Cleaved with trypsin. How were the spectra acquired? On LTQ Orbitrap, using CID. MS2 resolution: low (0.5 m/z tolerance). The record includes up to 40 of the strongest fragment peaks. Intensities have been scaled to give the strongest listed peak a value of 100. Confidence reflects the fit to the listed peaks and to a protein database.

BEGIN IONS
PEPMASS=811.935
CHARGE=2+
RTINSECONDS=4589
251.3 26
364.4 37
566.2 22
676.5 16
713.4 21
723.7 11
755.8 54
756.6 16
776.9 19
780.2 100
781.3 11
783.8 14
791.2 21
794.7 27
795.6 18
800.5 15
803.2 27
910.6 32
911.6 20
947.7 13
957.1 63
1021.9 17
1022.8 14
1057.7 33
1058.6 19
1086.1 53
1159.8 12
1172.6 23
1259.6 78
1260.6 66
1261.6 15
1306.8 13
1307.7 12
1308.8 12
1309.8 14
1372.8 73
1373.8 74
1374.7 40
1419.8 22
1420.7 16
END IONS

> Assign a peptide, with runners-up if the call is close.
LHISDFSFLM(+15.99)VLGK, almost certain, 99%

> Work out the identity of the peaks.
251.3,b2
364.4,b3
566.2,b5
676.5,y6
713.4,b6
755.8,y13++
800.5,b7
803.2,parent-H2O++
910.6,y8
911.6,y8 13C
947.7,b8
1057.7,y9
1058.6,y9 13C
1172.6,y10
1259.6,y11
1260.6,y11 13C
1306.8,b11
1307.7,b11 13C
1372.8,y12
1373.8,y12 13C
1419.8,b12
1420.7,b12 13C

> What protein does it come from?
Protein kinase C gamma type (Prkcg, P63318), residues 346 to 359.

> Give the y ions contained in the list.
y6, y8, y9, y10, y11, y12 and y13.

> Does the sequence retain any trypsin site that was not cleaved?
Missed cleavages: none.

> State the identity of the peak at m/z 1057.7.
The signal at m/z 1057.7 is annotated y9: the last 9 residues (FSFLMVLGK), charge 1+.